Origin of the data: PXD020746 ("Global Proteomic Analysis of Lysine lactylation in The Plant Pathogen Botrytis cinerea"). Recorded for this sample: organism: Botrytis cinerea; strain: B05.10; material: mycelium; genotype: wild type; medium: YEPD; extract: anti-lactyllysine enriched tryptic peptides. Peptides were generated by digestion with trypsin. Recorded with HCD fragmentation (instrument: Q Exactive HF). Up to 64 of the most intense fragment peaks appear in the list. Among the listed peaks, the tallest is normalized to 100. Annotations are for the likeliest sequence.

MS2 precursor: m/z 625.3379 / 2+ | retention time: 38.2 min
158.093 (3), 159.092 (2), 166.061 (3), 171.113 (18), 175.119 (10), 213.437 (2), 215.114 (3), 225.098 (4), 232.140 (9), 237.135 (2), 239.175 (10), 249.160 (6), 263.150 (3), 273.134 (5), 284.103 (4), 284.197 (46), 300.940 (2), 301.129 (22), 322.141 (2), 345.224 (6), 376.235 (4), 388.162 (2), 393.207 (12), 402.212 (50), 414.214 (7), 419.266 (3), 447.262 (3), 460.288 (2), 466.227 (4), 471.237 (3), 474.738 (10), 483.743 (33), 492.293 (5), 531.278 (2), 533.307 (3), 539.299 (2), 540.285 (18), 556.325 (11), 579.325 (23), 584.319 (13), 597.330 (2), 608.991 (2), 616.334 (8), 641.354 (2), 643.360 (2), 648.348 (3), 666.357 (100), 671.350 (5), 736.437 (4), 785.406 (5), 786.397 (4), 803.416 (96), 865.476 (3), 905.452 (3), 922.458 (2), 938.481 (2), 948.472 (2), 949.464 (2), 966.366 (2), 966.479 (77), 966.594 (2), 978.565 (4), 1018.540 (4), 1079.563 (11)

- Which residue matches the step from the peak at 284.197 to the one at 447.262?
  The residue mass of tyrosine (Y) is 163.063, which matches the gap of 163.065.

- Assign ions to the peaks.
  175.119 [y1 +R], 232.140 [y2 +G], 345.224 [y3 +I], 492.293 [y4 +F], 579.325 [y5 +S], 666.357 [y6 +S], 803.416 [y7 +H], 402.212 [y7 2+], 966.479 [y8 +Y], 483.743 [y8 2+], 1079.563 [y9 +I], 540.285 [y9 2+], 171.113 [b2 +GL], 284.197 [b3 +I], 447.262 [b4 +Y], 584.319 [b5 +H], 671.350 [b6 +S], 905.452 [b8 +SF], 1018.540 [b9 +I], 158.093 [y1-NH3], 215.114 [y2-NH3], 648.348 [y6-H2O], 785.406 [y7-H2O], 786.397 [y7-NH3], 393.207 [y7-H2O 2+], 948.472 [y8-H2O], 474.738 [y8-H2O 2+], 531.278 [y9-H2O 2+], 419.266 [a4], 556.325 [a5], 643.360 [a6], 616.334 [parent-H2O 2+], 225.098 [int(HS)], 273.134 [int(YH-CO)], 301.129 [int(YH)], 322.141 [int(SSF)], 388.162 [int(YHS)], 414.214 [int(IYH)]

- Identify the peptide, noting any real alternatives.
  * GLIYHSSFIGR | 99%

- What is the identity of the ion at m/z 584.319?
  That's b5 at m/z 584.319, in other words the first 5 residues (GLIYH), charge 1+.

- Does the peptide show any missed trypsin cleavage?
  None.

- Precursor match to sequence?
  The m/z should be 625.3380 in theory, so the error is -0.2 ppm.